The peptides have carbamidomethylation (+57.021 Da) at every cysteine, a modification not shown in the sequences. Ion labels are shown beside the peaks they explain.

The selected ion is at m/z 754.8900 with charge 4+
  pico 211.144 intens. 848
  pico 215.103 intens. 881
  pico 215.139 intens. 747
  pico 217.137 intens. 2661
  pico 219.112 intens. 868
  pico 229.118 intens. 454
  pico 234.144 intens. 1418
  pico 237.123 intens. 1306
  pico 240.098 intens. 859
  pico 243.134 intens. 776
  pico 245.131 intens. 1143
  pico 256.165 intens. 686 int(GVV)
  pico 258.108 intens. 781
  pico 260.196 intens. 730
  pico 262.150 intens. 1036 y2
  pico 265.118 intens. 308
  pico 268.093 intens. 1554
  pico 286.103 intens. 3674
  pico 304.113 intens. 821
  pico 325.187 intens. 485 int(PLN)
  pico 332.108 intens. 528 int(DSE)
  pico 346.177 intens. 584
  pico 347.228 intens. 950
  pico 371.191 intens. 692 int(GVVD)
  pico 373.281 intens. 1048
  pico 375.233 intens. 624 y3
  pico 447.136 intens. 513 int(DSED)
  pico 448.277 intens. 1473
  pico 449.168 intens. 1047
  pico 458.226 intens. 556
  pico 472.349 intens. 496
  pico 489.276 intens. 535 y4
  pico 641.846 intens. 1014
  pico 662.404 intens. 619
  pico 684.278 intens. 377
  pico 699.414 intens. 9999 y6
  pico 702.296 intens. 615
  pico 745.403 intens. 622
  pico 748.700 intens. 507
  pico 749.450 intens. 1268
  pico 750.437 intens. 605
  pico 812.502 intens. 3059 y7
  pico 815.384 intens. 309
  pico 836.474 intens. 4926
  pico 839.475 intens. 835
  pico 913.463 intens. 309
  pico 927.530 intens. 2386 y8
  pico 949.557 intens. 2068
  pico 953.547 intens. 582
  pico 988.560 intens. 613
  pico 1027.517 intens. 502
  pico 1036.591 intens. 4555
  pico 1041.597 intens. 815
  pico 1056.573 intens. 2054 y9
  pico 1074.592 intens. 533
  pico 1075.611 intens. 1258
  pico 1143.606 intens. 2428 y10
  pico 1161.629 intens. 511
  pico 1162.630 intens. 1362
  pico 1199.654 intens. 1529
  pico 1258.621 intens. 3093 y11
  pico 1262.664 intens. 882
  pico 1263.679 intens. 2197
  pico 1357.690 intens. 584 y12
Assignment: DELIPEYLNFIRGVVDSEDLPLNISR
P(correct): 90%
Calculated monoisotopic mass: 3015.5553 Da; From protein: Heat shock protein HSP 90-beta (HSP90AB1, P08238); Location: 367-392; Taxon: Homo sapiens; Observed mass: 3015.531 Da; Residues whose order the peaks leave open: D1-V14, P21-L22, S25-R26

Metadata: This sample is of Homo sapiens origin. Recorded for this sample: material: colon mucosa biopsy (sigmoid); clinical group: ulcerative colitis (non-inflamed tissue); method: nanoLC C18, Q Exactive Plus, positive DDA, label-free. Frag. method: HCD.